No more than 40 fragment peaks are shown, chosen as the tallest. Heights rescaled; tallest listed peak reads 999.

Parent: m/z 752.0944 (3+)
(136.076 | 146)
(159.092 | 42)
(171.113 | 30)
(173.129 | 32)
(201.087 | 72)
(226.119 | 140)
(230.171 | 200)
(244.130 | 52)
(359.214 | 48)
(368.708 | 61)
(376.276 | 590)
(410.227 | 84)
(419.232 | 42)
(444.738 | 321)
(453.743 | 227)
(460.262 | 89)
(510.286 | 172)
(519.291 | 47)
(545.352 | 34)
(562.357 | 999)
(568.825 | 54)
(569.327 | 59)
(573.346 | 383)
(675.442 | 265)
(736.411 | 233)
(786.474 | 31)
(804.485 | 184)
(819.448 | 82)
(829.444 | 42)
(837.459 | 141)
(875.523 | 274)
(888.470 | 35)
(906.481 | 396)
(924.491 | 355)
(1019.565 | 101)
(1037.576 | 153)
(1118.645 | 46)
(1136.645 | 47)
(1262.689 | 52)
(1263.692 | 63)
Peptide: [TMT6plex]-ETLYTSIVGSVAEIWK[TMT6plex]
How sure: 0.99
Alternatives: n/a
Mods: a TMT 6/10/11-plex tag on the N-terminus and a TMT 6/10/11-plex tag on K16
Theoretical neutral mass: 2253.2662 Da
Cleavages seen: 13 of 15
Source protein: LD43650p (Mtch, Q9V3Y4)
Precursor neutral mass: 2253.261 Da
Labelled peaks:
* 376.276 = y1
* 562.357 = y2
* 675.442 = y3
* 804.485 = y4
* 875.523 = y5
* 1118.645 = y8
* 359.214 = b1
* 460.262 = b2
* 573.346 = b3
* 736.411 = b4
* 837.459 = b5
* 924.491 = b6
* 1037.576 = b7
* 1136.645 = b8
* 786.474 = y4-18
* 819.448 = b5-18
* 906.481 = b6-18
* 1019.565 = b7-18
* 1262.689 = b10-18
* 545.352 = a3
* 171.113 = internal VA
* 201.087 = internal AE
* 226.119 = internal VGS-18
* 244.130 = internal VGS
* 136.076 = imm Y
* 159.092 = imm W
* 230.171 = whole tag
* 1263.692 = b10-18+i

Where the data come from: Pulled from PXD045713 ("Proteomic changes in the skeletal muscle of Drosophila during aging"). Source species: Drosophila melanogaster. The proteins were cleaved with trypsin. The measurements used Orbitrap Fusion as the mass spectrometer and HCD for fragmentation.